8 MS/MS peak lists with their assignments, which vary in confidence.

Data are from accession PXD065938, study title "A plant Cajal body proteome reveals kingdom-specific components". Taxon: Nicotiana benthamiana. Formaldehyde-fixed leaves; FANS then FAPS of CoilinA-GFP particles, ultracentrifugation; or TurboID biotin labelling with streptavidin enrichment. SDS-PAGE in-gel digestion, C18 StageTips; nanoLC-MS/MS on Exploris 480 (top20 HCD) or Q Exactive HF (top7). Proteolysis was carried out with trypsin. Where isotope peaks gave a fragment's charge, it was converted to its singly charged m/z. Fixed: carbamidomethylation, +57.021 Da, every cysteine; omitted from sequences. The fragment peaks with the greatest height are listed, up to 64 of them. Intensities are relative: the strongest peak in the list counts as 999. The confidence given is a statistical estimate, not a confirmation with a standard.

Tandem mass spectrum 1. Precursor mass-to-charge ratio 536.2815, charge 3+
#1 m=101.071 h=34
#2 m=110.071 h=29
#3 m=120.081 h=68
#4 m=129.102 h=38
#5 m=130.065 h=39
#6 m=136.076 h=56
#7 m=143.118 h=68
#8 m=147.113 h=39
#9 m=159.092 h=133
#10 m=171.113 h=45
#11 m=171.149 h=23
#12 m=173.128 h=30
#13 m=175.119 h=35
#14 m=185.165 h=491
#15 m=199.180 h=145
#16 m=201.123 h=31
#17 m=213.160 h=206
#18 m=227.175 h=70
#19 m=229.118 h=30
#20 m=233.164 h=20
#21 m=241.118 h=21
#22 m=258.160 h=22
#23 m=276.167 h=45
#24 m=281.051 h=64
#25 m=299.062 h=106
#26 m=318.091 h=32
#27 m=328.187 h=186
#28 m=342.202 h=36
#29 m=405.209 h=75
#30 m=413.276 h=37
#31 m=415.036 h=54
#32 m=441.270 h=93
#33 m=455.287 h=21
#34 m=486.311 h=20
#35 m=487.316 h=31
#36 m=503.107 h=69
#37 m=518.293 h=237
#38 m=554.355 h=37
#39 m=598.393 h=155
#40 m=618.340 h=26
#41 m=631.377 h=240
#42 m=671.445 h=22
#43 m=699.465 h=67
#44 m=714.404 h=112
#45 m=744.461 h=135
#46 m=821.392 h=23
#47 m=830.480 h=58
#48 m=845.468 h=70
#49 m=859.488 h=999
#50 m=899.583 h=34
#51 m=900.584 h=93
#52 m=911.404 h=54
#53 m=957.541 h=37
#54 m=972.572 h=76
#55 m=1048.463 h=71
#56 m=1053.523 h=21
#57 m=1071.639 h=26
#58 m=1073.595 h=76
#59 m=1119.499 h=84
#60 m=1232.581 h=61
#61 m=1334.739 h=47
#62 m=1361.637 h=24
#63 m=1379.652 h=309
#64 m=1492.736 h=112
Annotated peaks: 175.119 (y1 +R), 911.404 (y8), 1048.463 (y9 +H), 1119.499 (y10 +A), 1232.581 (y11 +I), 1379.652 (y12 +F), 1492.736 (y13 +L), 227.175 (b2 +LL), 1361.637 (y12-18), 199.180 (a2), 110.071 (Imm-H), 120.081 (Imm-F)
Peptide call: LLFIAHSDGFCVAR picked at isotope +1
P(correct): 99%
Formula: C73H112N20O19S | Order not shown by the fragments: S7-A13

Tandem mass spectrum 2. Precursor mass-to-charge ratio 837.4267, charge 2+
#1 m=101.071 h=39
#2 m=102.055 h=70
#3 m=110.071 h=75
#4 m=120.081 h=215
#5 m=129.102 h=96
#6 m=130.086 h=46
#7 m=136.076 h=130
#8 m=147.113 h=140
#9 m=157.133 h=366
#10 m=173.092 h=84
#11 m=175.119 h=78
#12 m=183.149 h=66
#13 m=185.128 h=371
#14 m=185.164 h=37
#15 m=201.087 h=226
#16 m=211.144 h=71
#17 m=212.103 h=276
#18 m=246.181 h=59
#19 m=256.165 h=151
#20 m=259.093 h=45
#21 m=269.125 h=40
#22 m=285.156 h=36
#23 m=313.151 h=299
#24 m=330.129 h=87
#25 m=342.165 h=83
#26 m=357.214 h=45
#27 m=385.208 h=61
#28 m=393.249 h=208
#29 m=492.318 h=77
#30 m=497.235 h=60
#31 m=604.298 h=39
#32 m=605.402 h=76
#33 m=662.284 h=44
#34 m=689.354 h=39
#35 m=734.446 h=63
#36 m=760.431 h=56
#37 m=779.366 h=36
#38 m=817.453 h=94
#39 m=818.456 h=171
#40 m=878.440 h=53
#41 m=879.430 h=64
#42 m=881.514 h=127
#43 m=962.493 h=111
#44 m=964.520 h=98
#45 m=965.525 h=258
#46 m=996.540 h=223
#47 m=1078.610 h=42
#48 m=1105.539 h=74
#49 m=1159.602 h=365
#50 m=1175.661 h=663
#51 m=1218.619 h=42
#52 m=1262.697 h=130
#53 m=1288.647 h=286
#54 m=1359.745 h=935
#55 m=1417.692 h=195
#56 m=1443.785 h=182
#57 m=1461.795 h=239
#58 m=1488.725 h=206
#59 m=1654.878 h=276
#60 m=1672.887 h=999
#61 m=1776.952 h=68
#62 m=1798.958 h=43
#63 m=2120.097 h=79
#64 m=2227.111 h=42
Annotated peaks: 147.113 (y1 +K), 246.181 (y2 +V), 393.249 (y3 +F), 492.318 (y4 +V), 605.402 (y5 +L), 734.446 (y6 +E), 881.514 (y7 +F), 996.540 (y8 +D), 1159.602 (y9 +Y), 1288.647 (y10 +E), 1417.692 (y11 +E), 1488.725 (y12 +A), 185.128 (b2 +AL), 256.165 (b3 +A), 385.208 (b4 +E), 129.102 (y1-18), 130.086 (y1-17), 157.133 (a2), 357.214 (a4), 330.129 (internal-AEE), 102.055 (Imm-E), 120.081 (Imm-F), 136.076 (Imm-Y)
Peptide call: ALAEEYDFELVFVK picked at isotope +1
P(correct): 99%
Formula: C80H117N15O24 | Order not shown by the fragments: A1-L2

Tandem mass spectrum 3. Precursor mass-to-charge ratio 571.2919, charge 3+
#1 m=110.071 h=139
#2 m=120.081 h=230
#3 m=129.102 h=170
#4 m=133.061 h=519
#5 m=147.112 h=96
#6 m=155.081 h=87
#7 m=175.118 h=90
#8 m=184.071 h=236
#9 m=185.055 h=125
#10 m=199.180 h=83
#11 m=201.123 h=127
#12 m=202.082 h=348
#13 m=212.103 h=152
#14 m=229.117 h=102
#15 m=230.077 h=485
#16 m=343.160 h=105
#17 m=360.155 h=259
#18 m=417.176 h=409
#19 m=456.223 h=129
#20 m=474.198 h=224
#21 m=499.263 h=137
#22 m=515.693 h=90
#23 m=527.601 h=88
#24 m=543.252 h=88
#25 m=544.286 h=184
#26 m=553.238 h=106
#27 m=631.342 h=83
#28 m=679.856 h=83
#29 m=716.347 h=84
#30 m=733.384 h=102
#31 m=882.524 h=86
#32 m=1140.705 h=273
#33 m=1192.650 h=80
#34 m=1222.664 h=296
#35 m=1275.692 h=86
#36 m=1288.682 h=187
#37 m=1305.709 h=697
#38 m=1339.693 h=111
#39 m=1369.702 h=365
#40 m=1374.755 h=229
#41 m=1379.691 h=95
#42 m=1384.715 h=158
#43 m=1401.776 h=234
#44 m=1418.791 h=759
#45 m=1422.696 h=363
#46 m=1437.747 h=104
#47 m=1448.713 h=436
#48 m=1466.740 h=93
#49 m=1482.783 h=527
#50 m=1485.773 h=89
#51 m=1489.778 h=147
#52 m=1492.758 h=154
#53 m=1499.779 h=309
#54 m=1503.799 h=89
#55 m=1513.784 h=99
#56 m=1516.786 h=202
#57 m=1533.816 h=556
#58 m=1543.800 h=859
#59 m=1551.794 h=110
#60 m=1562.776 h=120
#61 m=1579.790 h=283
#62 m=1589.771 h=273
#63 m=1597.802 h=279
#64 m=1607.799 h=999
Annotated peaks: none
Peptide call: none found

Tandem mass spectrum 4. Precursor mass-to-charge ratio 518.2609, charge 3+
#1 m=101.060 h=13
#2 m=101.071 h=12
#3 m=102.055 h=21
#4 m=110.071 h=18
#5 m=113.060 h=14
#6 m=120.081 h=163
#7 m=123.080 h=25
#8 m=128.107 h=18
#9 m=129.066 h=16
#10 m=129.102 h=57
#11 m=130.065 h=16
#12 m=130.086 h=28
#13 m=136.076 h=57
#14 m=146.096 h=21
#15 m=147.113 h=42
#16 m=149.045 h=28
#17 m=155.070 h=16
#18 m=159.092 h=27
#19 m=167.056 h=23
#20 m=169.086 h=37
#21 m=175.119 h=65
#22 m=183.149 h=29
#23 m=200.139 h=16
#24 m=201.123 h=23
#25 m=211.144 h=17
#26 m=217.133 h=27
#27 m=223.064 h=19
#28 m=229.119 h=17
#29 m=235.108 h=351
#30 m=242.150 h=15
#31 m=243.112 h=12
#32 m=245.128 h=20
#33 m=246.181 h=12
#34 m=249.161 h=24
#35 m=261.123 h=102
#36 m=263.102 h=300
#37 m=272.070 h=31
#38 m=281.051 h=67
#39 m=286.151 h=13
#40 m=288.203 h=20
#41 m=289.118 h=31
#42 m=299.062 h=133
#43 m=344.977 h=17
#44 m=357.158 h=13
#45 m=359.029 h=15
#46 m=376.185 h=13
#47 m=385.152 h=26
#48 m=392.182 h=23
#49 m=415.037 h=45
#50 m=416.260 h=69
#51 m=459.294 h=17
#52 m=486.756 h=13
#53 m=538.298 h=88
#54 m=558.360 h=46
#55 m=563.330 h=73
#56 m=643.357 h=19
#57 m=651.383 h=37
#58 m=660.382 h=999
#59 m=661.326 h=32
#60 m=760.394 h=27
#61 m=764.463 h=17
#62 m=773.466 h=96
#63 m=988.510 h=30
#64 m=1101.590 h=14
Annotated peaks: 147.113 (y1 +K), 661.326 (y5), 760.394 (y6 +V), 988.510 (y8 +DL), 1101.590 (y9 +L), 289.118 (b2 +[Delta:H(2)C(2)]-DF), 129.102 (y1-18), 130.086 (y1-17), 261.123 (a2), 102.055 (Imm-E), 120.081 (Imm-F), 136.076 (Imm-Y)
Peptide call: [Delta:H(2)C(2)]-DFYLDLVEDNRK
P(correct): 30%

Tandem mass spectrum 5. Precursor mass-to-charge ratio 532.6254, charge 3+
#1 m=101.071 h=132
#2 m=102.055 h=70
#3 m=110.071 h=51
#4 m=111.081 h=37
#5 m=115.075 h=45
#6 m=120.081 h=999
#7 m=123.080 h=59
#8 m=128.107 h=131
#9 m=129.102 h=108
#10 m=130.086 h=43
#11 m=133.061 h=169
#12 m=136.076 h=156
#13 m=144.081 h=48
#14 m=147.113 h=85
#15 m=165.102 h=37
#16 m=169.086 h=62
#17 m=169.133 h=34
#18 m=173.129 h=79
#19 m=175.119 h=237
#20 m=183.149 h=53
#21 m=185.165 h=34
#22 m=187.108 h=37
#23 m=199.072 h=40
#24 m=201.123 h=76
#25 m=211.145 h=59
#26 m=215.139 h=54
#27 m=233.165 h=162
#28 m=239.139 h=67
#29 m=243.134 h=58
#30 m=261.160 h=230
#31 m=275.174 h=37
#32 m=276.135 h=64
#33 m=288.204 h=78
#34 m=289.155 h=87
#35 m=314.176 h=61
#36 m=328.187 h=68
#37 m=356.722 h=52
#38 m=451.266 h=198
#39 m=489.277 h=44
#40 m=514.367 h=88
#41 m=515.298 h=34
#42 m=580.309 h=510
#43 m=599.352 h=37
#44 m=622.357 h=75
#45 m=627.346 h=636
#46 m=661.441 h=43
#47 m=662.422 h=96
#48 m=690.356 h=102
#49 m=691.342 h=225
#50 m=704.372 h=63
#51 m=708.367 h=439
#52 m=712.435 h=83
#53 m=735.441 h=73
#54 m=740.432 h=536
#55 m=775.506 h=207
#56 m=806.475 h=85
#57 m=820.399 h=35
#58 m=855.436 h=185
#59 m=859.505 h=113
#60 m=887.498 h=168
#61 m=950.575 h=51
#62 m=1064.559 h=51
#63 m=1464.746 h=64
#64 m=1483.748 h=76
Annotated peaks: 175.119 (y1 +R), 288.204 (y2 +I), 451.266 (y3 +Y), 580.309 (y4 +E), 708.367 (y5 +Q), 855.436 (y6 +F), 627.346 (b5), 314.176 (b5^2), 740.432 (b6 +I), 887.498 (b7 +F), 690.356 (y5-18), 691.342 (y5-17), 1464.746 (y11-17), 201.123 (a2), 599.352 (a5), 712.435 (a6), 859.505 (a7), 215.139 (internal-LE-28), 233.165 (internal-IF-28), 243.134 (internal-LE), 261.160 (internal-IF), 276.135 (internal-FQ), 101.071 (Imm-Q), 102.055 (Imm-E), 120.081 (Imm-F), 136.076 (Imm-Y)
Peptide call: IDRLEIFQEYIR picked at isotope +1
P(correct): 99%
Formula: C73H115N19O21 | Order not shown by the fragments: I1-E5

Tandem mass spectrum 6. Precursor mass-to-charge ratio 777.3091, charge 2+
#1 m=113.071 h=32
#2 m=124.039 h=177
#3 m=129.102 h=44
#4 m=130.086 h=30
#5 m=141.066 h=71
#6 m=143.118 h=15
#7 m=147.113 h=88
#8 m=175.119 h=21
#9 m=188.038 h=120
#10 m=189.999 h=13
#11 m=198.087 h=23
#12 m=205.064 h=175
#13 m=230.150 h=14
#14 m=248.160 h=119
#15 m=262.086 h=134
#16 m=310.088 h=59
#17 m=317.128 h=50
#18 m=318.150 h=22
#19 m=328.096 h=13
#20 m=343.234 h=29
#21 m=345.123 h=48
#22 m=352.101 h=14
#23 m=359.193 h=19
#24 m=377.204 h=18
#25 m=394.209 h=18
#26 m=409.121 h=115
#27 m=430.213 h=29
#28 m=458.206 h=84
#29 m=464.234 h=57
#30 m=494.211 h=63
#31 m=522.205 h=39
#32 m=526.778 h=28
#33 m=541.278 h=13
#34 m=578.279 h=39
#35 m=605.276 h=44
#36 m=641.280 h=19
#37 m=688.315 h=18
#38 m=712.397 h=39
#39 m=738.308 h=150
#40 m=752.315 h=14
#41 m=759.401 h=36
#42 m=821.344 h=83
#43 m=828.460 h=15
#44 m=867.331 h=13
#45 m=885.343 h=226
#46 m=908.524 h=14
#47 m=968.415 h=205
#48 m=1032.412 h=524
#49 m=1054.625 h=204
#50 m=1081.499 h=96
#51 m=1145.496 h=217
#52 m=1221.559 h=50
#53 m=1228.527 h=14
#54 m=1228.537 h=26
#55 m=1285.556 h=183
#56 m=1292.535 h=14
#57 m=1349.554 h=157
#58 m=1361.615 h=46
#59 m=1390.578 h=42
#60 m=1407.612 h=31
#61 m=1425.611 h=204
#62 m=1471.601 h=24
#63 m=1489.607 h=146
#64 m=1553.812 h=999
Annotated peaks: 147.113 (y1 +K), 248.160 (y2 +T), 377.204 (y3 +E), 464.234 (y4 +S), 578.279 (y5 +N), 738.308 (y6 +C), 885.343 (y7 +M[Oxidation]), 1032.412 (y8 +F), 1145.496 (y9 +I), 409.121 (b4), 522.205 (b5 +I), 129.102 (y1-18), 130.086 (y1-17), 230.150 (y2-18), 359.193 (y3-18), 821.344 (y7-64), 867.331 (y7-18), 968.415 (y8-64), 1081.499 (y9-64), 752.315 (b7-64), 494.211 (a5), 352.101 (internal-MGM[Dioxidation])
Peptide call: GMGM[Dioxidation]IFM[Oxidation]CNSETK
P(correct): 65%
Close rivals: GM[Dioxidation]GMIFM[Oxidation]CNSETK (confidence 20%)

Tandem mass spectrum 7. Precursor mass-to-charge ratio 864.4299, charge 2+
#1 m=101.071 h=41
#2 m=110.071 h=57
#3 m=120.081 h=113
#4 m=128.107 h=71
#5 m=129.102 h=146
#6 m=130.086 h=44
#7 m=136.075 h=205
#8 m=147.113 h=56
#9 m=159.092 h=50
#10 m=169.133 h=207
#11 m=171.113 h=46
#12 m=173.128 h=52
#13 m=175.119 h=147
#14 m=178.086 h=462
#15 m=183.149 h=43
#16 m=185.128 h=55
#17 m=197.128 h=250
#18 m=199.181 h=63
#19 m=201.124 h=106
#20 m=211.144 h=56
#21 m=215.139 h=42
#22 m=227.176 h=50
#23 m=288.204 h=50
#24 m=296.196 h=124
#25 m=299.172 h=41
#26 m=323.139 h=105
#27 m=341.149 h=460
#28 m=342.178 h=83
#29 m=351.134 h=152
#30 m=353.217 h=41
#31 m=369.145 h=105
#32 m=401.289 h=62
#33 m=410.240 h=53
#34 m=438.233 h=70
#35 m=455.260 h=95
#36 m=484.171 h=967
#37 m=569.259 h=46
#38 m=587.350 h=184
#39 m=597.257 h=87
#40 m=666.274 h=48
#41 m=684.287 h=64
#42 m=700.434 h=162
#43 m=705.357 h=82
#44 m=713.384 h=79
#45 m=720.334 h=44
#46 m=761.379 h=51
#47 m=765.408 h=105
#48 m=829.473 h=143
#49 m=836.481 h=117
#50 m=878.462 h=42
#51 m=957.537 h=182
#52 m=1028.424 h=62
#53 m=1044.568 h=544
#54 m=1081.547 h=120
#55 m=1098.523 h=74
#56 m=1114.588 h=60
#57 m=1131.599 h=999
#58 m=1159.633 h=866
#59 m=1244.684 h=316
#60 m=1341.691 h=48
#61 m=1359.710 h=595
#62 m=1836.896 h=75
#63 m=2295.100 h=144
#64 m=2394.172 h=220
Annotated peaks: 175.119 (y1 +R), 288.204 (y2 +I), 401.289 (y3 +L), 587.350 (y5 +GE), 700.434 (y6 +L), 829.473 (y7 +E), 957.537 (y8 +Q), 1044.568 (y9 +S), 1131.599 (y10 +S), 1244.684 (y11 +L), 1359.710 (y12 +D), 369.145 (b2 +[Acetyl]-YY), 484.171 (b3 +D), 597.257 (b4 +L), 684.287 (b5 +S), 1028.424 (b8 +SQE), 1341.691 (y12-18), 351.134 (b2-18), 666.274 (b5-18), 178.086 (a1), 341.149 (a2), 569.259 (a4), 171.113 (internal-LG), 173.128 (internal-LS-28), 199.181 (internal-LI-28), 201.124 (internal-LS), 227.176 (internal-LI), 101.071 (Imm-Q), 136.075 (Imm-Y)
Peptide call: [Acetyl]-YYDLSSQELGELIR
P(correct): 65%

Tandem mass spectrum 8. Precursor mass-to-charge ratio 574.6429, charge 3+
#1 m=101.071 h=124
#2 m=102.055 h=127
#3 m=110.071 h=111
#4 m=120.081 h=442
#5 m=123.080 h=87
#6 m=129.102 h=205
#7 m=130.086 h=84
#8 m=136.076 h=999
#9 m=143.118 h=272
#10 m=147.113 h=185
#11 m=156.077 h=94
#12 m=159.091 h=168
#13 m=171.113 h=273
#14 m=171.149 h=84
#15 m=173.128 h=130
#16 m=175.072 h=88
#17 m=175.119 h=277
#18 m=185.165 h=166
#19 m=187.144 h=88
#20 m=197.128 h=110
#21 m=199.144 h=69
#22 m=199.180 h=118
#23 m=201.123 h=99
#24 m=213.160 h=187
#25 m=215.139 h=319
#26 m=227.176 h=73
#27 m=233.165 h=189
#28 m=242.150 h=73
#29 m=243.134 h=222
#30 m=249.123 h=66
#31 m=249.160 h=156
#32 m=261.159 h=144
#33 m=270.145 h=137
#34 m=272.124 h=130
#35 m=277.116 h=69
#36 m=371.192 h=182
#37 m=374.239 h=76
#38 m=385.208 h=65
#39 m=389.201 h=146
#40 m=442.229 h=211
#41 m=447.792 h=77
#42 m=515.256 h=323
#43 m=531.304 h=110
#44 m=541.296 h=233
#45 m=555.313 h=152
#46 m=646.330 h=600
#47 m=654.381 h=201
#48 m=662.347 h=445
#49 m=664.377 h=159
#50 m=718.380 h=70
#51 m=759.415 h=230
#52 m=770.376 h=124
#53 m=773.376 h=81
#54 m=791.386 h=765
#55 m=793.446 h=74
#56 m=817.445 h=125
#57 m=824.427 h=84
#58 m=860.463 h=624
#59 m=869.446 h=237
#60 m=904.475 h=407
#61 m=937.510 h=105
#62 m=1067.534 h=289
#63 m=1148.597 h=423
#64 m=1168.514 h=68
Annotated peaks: 147.113 (y1 +K), 374.239 (y4 +GAV), 662.347 (y7 +SNS), 791.386 (y8 +E), 904.475 (y9 +I), 1067.534 (y10 +Y), 171.113 (b2 +VA), 442.229 (b5 +VGD), 541.296 (b6 +V), 654.381 (b7 +I), 817.445 (b8 +Y), 129.102 (y1-18), 130.086 (y1-17), 773.376 (y8-18), 143.118 (a2), 272.124 (internal-VGD), 371.192 (internal-VGDV), 385.208 (internal-GDVI), 102.055 (Imm-E), 136.076 (Imm-Y)
Peptide call: VAVGDVIYIESNSGAVK picked at isotope +1
P(correct): 99%
Formula: C76H125N19O26 | Order not shown by the fragments: V1-A2, V3-D5, S11-S13, G14-V16